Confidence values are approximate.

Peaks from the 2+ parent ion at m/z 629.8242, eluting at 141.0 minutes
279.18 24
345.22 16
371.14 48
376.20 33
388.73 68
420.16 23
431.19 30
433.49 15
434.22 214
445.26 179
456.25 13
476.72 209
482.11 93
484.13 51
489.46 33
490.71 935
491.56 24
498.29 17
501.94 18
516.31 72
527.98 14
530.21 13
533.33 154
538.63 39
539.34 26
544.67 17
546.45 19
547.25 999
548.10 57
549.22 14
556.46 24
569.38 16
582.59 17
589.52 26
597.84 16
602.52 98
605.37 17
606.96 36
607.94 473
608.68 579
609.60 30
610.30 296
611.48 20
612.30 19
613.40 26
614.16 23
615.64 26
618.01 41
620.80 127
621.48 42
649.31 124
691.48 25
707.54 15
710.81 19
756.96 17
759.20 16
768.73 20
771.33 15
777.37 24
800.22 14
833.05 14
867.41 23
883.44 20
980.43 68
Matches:
1. [TMT6plex]-DHQPC[Carbamidomethyl]IIF, 0.99
Elemental formula: C54[13C]4H88N13[15N]O15S
Precursor error: -3.2 ppm
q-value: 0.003
Organism: Rattus norvegicus
Precursor neutral mass: 1257.634 Da
Peptide ends: one end was not made by the enzyme
Assignments: 279.18 y2 | 434.22 b5++ | 482.11 b2 | 490.71 b6++ | 547.25 b7++ | 610.30 b3 | 611.48 b3 iso1 | 620.80 precursor-H2O++ | 649.31 y5 | 777.37 y6 | 867.41 b5 | 980.43 b6

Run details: Taxon: Rattus norvegicus. Experimental condition: strain: Han Wistar (RjHan:WI); time: 12 weeks on diet; diet: CDAA and CSAA animals mixed in one TMT plex. The proteins were cleaved with trypsin. Run on Orbitrap Fusion Lumos, fragmented with CID. Expect fragment mass errors of up to 0.5 m/z.